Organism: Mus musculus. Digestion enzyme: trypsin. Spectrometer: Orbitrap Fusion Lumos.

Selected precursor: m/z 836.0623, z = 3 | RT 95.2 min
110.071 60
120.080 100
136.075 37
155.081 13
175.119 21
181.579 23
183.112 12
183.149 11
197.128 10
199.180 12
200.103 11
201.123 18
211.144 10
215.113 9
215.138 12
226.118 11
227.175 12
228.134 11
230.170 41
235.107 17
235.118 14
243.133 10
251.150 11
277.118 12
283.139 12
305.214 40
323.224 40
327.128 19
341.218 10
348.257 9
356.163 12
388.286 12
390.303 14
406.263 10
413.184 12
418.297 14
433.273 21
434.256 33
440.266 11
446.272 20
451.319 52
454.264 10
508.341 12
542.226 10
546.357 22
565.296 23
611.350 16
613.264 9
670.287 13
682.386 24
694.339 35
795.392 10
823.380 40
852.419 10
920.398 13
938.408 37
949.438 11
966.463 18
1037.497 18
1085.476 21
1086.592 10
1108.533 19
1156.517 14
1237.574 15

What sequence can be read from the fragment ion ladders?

The 3+ precursor at m/z 836.0623 corresponds to a neutral mass of 2505.165 Da.

y ladder from the C-terminus, baseline water + proton = 19.018:
y1 175.119: +156.101 = R
y 446.272: +271.153 = an unassigned stretch
y 852.419: +406.147 = an unassigned stretch
y 966.463: +114.044 = N
y 1037.497: +71.034 = A
y 1108.533: +71.036 = A
y 1237.574: +129.041 = E
From the last y ion to the intact peptide (MH+): 1268.60 = an unassigned stretch

b ions, from the N-terminus, starting at a proton (1.007):
b1 434.256: +433.249 = E with the terminal +304.21
b2 565.296: +131.040 = M
b3 694.339: +129.043 = E
b4 823.380: +129.041 = E
b5 938.408: +115.028 = maybe D
b6 1085.476: +147.068 = F
b7 1156.517: +71.041 = A

Joining the ladders at b 1156.517 and y 1237.574: 113.09 = L/I

Partial sequence: (+304.21)-EMEE[115.028 Da]FALEAAN[406.147 Da][271.153 Da]R. L = Leu or Ile.

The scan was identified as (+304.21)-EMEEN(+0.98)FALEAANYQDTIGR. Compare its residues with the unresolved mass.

N(+0.98) accounts for the 115.028 gap (calc. 115.027).
YQD accounts for the 406.147 gap (calc. 406.149).
TIG accounts for the 271.153 gap (calc. 271.153).
Calculated mass 2505.165 Da; observed 2505.165 Da.

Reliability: 99%
Ion assignments:
immonium F 120.080
immonium Y 136.075
y1 175.119
internal TI-H2O 197.128
y2-NH3 215.113
internal TI 215.138
internal LE 243.133
cleaved tag 305.214
a1 406.263
b1 434.256
y4 446.272
b2 565.296
b3 694.339
a4 795.392
b4 823.380
y7 852.419
b5-H2O 920.398
b5 938.408
y8-NH3 949.438
y8 966.463
y9 1037.497
b6 1085.476
y10 1108.533
b7 1156.517
y11 1237.574